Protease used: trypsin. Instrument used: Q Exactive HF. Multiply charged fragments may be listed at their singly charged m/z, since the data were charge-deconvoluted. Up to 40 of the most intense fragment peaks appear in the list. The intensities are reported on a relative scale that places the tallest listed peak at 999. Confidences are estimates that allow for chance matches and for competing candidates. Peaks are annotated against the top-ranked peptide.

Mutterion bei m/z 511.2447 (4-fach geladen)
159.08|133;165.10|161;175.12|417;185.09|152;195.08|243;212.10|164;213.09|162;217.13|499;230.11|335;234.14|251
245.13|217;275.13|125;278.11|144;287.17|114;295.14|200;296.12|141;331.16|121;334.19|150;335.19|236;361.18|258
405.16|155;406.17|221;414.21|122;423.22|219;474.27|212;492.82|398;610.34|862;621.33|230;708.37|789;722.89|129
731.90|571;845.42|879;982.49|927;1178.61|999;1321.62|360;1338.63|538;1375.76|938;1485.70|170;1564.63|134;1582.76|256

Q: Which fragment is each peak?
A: y10 (1178.61), y8 (982.49), y7 (845.42), y6 (708.37), y11 (1338.63), internal PF-CO (217.13), y1 (175.12), y11-NH3 (1321.62), internal TQ (230.11), y3 (361.18), y13 (1582.76), y5 (621.33), y7++ (423.22), internal PF (245.13), y4 (474.27), y12 (1485.70), internal TQ-H2O (212.10), b2-H2O (213.09), internal PFC(+57.02) (405.16), internal PVH (334.19), internal HH (275.13), y7-H2O++ (414.21), internal TTQ (331.16)

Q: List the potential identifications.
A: ETTQPFC(+57.02)PVHHSFLADR (confidence 0.99)

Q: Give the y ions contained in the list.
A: y1, y3, y4, y5, y6, y7, y8, y10, y11, y12 and y13.

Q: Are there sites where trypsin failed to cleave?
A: Missed cleavages: none.

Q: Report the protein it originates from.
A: methionine--tRNA ligase (VDGE_09740, A0A444RPW1), residues 133 to 149; number of other genes with the same peptide: 1.

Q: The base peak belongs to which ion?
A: At m/z 1178.61 the ion is y10, which denotes the last 10 residues (PVHHSFLADR), charge 1+.